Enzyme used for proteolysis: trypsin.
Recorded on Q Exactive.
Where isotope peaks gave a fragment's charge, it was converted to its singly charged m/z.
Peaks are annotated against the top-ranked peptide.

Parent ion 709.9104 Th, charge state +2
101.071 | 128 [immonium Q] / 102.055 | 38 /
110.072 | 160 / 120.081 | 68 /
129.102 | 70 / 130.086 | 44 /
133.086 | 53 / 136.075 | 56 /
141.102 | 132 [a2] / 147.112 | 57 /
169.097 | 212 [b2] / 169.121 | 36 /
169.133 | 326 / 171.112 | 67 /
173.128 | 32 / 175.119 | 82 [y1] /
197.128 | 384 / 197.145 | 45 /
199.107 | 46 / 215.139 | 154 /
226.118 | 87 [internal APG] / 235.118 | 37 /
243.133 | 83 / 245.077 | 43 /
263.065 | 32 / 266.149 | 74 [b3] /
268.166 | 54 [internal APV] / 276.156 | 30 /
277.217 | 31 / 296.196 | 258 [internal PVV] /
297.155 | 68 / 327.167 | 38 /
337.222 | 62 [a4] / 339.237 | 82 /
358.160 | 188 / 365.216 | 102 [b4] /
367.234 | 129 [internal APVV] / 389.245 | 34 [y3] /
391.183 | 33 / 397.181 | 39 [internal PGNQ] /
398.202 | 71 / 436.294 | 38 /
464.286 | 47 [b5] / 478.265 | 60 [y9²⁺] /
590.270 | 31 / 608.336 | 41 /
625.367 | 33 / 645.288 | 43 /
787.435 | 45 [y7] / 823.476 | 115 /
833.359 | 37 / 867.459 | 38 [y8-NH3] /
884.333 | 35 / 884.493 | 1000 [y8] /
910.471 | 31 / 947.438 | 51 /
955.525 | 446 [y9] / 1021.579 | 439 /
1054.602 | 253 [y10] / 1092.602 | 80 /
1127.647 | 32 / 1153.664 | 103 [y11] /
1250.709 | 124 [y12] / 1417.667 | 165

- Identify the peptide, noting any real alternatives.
  PAPVVAPGNQVTLR - 0.99